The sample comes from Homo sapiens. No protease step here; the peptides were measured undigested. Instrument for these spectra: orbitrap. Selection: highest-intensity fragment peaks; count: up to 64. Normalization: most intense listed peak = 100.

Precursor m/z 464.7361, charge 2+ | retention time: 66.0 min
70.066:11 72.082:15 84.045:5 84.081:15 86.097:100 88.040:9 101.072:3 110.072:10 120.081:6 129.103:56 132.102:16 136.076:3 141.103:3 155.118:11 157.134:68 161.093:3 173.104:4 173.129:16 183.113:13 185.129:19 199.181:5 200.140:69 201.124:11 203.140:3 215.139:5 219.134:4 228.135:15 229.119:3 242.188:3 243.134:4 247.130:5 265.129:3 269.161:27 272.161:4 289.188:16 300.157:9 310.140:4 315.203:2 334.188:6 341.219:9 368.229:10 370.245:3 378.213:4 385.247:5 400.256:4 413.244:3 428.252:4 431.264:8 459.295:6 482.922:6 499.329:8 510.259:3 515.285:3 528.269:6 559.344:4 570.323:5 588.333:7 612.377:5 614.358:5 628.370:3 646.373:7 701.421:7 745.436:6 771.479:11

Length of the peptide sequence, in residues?
A total of 9 residues.

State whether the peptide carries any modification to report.
None.

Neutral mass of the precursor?
That works out to 927.458 Da: (m/z − 1.00728) × 2.

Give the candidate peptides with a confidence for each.
SLAEPPDSL
Probability: 0.99
Also possible: nothing close

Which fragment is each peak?
132.10: y1+
219.13: y2+
528.27: y5+
201.12: b2+
272.16: b3+
510.26: y5-H2O+
183.11: b2-H2O+
173.13: a2+
310.14: int. PPD
70.07: Imm-P
84.05: Imm-E-H2O
86.10: Imm-L/I
88.04: Imm-D